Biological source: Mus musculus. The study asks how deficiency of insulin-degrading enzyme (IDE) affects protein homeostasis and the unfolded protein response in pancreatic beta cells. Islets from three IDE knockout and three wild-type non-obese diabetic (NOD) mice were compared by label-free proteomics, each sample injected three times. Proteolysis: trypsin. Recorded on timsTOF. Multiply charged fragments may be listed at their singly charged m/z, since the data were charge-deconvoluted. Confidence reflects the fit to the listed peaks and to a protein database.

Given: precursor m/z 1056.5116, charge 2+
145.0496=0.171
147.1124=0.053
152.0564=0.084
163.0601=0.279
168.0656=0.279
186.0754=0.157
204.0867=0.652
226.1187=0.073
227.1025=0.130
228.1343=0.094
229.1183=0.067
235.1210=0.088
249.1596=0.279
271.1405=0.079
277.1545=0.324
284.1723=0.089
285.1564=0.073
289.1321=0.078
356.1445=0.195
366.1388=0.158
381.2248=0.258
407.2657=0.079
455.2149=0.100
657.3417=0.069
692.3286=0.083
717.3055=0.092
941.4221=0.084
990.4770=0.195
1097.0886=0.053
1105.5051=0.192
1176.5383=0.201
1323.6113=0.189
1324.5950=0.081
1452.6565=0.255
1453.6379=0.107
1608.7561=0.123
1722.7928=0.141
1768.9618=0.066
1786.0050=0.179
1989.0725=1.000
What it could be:
1) YLLNGVEFADSFNFNPHK	near certain, 99%
PTMs: none
Molecular formula: C99H138N24O28
Mass error: -1.2 ppm
Explained intensity: 35%
Bond coverage: 11 of 17
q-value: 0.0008
Protein: Aromatic-L-amino-acid decarboxylase (Ddc, O88533)
Residues: 286-303
Species: Mus musculus
Observed mass: 2111.009 Da
Assignments:
145.0496=0.171 <none>
147.1124=0.053 <y1>
152.0564=0.084 <none>
163.0601=0.279 <none>
168.0656=0.279 <none>
186.0754=0.157 <none>
204.0867=0.652 <none>
226.1187=0.073 <none>
227.1025=0.130 <none>
228.1343=0.094 <none>
229.1183=0.067 <none>
235.1210=0.088 <none>
249.1596=0.279 <a2>
271.1405=0.079 <int(NGV)>
277.1545=0.324 <b2>
284.1723=0.089 <y2>
285.1564=0.073 <int(LNG)>
289.1321=0.078 <none>
356.1445=0.195 <none>
366.1388=0.158 <none>
381.2248=0.258 <y3>
407.2657=0.079 <none>
455.2149=0.100 <none>
657.3417=0.069 <none>
692.3286=0.083 <none>
717.3055=0.092 <none>
941.4221=0.084 <none>
990.4770=0.195 <y8>
1097.0886=0.053 <none>
1105.5051=0.192 <y9>
1176.5383=0.201 <y10>
1323.6113=0.189 <y11>
1324.5950=0.081 <none>
1452.6565=0.255 <y12>
1453.6379=0.107 <none>
1608.7561=0.123 <y14>
1722.7928=0.141 <y15>
1768.9618=0.066 <none>
1786.0050=0.179 <none>
1989.0725=1.000 <none>